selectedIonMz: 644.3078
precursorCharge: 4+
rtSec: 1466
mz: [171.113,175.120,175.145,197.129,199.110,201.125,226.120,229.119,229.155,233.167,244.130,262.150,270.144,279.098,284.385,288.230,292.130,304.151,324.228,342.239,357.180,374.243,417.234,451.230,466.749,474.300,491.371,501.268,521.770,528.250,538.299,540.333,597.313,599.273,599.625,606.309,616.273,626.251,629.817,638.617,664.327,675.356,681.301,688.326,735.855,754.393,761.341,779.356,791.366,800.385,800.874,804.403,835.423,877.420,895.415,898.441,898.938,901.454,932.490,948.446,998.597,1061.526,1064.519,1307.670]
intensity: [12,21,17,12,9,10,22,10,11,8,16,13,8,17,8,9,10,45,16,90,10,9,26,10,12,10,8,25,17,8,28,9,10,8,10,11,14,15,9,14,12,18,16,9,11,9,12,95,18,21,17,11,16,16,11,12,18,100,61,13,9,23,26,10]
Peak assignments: 901.454 y7+, 779.356 b7+, 538.299 y4+, 1064.519 y8+, 501.268 b5+, 800.385 y12++, 175.120 y1+, 898.938 y14++ M+1, 675.356 y5+, 791.366 y12-H2O++, 262.150 y2+, 761.341 b7-H2O+, 898.441 y14++, 664.327 b6+, 804.403 y6+, 735.855 y11++, 451.230 y7++
Possible sequences:
1. KTDGVYDPVEYDKYPEHYISR: high, 99%
Mods: none
Chemical formula: C117H168N28O38
Calculated mass: 2573.2074 Da
Precursor error: -2.1 ppm
Intensity explained: 38%
Cleavages seen: 12 of 20
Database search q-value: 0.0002
Stretches of unproven order: K1-V5, P8-V9, Y11-K13, Y18-I19

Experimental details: The sample derives from Mustela nigripes. Conditions of this sample: material: semen (pooled by diet group); method: C18 nanoLC 60 min, Orbitrap Exploris 480, data-dependent acquisition. Proteins were subjected to digestion with trypsin.